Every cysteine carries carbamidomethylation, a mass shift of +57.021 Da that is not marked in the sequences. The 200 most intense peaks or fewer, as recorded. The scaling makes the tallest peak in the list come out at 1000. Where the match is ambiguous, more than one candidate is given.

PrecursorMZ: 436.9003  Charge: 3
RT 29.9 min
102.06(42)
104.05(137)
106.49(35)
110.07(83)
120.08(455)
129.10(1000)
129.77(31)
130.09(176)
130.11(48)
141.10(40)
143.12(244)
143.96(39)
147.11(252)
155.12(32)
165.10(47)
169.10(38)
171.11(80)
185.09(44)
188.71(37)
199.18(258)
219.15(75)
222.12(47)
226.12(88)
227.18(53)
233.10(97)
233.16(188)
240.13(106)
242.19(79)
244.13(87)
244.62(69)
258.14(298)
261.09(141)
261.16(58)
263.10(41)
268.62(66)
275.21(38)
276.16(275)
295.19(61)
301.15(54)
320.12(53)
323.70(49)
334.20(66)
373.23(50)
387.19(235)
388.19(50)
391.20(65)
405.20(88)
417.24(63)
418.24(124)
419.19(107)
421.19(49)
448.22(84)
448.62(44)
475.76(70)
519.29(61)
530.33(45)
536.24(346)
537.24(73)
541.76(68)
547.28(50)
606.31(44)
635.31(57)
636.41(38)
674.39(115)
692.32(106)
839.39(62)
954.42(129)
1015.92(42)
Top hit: LLKDFGVMEEK
P(correct): 0.99
Formula: C59H97N13O18S; Matched intensity: 69%; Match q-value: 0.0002; Observed mass: 1307.679 Da
Marked peaks: 147.11 = y1 | 276.16 = y2 | 405.20 = y3 | 536.24 = y4 | 268.62 = y4^2 | 635.31 = y5 | 692.32 = y6 | 839.39 = y7 | 954.42 = y8 | 541.76 = y9^2 | 227.18 = b2 | 674.39 = b6 | 129.10 = y1-18 | 130.09 = y1-17 | 258.14 = y2-18 | 387.19 = y3-18 | 199.18 = a2 | 233.10 = int ME-28 | 242.19 = int LK | 244.13 = int KD | 261.09 = int ME | 263.10 = int DF | 320.12 = int DFG | 391.20 = int KDF | 419.19 = int DFGV | 448.22 = int KDFG | 102.06 = E immonium | 104.05 = M immonium | 120.08 = F immonium | 130.11 = y1-18 13C | 388.19 = y3-18 13C | 537.24 = y4 13C

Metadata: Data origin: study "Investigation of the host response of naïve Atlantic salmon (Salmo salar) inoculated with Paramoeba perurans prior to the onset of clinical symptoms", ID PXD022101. The biological material was derived from Salmo salar. Digestion was done with trypsin. Precursors were fragmented using HCD; instrument: Q Exactive.